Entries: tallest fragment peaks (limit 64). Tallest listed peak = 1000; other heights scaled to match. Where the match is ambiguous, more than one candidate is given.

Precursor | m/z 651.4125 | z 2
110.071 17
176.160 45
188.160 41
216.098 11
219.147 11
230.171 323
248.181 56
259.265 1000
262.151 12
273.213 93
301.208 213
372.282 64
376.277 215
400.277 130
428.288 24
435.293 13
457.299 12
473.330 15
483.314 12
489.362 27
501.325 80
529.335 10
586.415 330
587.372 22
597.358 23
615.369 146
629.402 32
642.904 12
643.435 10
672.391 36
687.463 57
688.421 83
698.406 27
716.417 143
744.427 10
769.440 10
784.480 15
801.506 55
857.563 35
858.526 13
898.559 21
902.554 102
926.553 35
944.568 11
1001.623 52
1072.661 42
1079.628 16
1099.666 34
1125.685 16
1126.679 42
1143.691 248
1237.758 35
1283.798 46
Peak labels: 376.277 [y1 +K(+229.16)], 489.362 [y2 +I], 586.415 [y3 +P], 687.463 [y4 +T], 801.506 [y5 +N], 902.554 [y6 +T], 1001.623 [y7 +V], 301.208 [b1 +(+229.16)-A], 400.277 [b2 +V], 501.325 [b3 +T], 615.369 [b4 +N], 716.417 [b5 +T], 926.553 [b7 +PI], 784.480 [y5-NH3], 483.314 [b3-H2O], 597.358 [b4-H2O], 698.406 [b5-H2O], 273.213 [a1], 372.282 [a2], 473.330 [a3], 587.372 [a4], 688.421 [a5], 898.559 [a7], 642.904 [p-NH3++], 216.098 [internal-TN], 230.171 [intact tag]
Leading candidate: (+229.16)-AVTNTPIK(+229.16)
Estimated confidence: 99%
Modified residues: a TMT 6/10/11-plex tag on the N-terminus and a TMT 6/10/11-plex tag on K8 | Elemental formula: C53[13C]8H106N12[15N]2O16 | Calculated monoisotopic mass: 1300.8120 Da | Mass error: -1.2 ppm | Bonds covered: 7 of 7 | From protein: Signal recognition particle protein (ffh, P37105) | Position in protein: 265-272

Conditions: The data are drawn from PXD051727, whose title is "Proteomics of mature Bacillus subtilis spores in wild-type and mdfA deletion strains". Species sampled: Bacillus subtilis PY79. Experimental condition: strain: PY79; material: mature spores; extract: high pH reversed-phase peptide fraction; fraction: 5. Enzyme: trypsin. Acquisition instrument: Orbitrap Fusion.